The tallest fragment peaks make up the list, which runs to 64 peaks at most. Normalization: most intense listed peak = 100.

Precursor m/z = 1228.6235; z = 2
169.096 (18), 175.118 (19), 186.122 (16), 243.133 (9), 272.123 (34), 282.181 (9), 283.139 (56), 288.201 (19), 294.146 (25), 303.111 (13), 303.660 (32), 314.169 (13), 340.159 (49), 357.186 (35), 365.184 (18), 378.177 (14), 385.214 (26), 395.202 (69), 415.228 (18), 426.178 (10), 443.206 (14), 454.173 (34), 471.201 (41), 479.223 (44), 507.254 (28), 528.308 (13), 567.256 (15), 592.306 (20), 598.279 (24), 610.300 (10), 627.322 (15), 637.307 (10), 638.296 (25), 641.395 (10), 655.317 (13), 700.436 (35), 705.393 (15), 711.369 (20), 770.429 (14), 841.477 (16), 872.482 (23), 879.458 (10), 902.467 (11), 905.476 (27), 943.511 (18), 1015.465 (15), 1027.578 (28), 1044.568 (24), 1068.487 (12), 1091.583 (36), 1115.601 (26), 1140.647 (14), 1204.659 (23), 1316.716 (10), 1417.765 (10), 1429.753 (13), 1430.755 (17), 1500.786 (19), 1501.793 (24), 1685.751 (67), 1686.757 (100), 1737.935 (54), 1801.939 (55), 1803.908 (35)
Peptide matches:
* LAPANGMPTGENVISVAELINAM(ox)K [probable, 90%]
Modified residues: oxidation on M23
Formula: C105H178N28O35S2
Theoretical neutral mass: 2455.2451 Da
Explained intensity: 45%
Bonds covered: 11 of 23
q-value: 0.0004
Protein: Mitochondrial proton/calcium exchanger protein (LETM1, O95202)
Residues: 635-658
Measured neutral mass: 2455.232 Da
Assignments:
b3	282.181
int. PAN	283.139
y2	294.146
int. NGM	303.111
int. AEL	314.169
int. PANG	340.159
y3	365.184
y4-CH4SO	415.228
int. PANGM	471.201
y4	479.223
b6-NH3	507.254
y5-CH4SO	528.308
y5	592.306
int. PTGENV	598.279
a7	627.322
b7-H2O	637.307
b7-NH3	638.296
y6-CH4SO	641.395
b7	655.317
y6	705.393
y8-CH4SO	841.477
y8	905.476
y10-CH4SO	1027.578
y10	1091.583
y11	1204.659
y13	1417.765
y17-CH4SO	1737.935
y17	1801.939

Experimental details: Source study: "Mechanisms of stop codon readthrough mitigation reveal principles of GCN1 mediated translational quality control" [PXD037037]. The study covers Caenorhabditis elegans and Homo sapiens. Digestion: trypsin. Fragmentation: HCD; instrument: Q Exactive HF.